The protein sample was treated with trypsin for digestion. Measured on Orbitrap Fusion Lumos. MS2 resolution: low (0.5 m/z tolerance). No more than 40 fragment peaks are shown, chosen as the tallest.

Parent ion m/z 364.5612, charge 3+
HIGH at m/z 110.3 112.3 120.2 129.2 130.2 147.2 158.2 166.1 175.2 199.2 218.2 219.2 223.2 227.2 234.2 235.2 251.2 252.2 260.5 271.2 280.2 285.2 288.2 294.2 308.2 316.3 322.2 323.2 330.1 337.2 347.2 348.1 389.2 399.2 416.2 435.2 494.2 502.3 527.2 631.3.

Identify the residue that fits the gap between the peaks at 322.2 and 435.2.
The peaks are 113.0 apart, matching leucine or isoleucine (L/I) with residue mass 113.1.

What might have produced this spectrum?
ALHILQQLR
Confidence: 98%
Next best: none

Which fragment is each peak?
{"110.3": "imm. H", "175.2": "y1", "218.2": "b4^2+", "271.2": "y2-NH3", "288.2": "y2", "294.2": "a3", "322.2": "b3", "399.2": "y3-NH3", "416.2": "y3", "435.2": "b4"}

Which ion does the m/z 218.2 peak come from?
m/z 218.2 represents b4^2+, namely the first 4 residues (ALHI), charge 2+.

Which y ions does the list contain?
y1, y2 and y3.

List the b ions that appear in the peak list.
b3 and b4.

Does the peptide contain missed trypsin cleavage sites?
No site was missed.